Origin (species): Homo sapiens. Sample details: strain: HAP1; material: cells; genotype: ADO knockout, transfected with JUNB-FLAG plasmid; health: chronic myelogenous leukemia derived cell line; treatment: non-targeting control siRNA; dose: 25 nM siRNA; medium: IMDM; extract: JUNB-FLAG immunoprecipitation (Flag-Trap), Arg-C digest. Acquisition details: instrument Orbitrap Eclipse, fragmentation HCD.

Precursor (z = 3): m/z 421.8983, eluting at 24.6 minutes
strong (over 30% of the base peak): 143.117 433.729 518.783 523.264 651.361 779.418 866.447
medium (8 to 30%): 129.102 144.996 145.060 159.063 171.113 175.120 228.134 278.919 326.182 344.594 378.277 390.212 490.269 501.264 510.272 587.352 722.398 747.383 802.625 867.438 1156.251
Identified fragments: int GL-CO 143.117, int SG 145.060, int GL 171.113, y1 175.120, b3 228.134, y5(2+) 326.182, y7(2+) 390.212, y8(2+) 433.729, y9(2+) 490.269, y10-NH3(2+) 510.272, y10(2+) 518.783, y4 523.264, y5 651.361, y6 722.398, y7 779.418, y8 866.447
Putative IDs:
1. GGLGLSGAKANYR (0.99)
Formula: C54H90N18O17
Precursor mass error: -0.0 ppm
Share of listed intensity explained: 74%
Cleavages seen: 8 of 12
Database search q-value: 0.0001
Taxon: Homo sapiens
Order not shown by the fragments: G1-L3, A10-Y12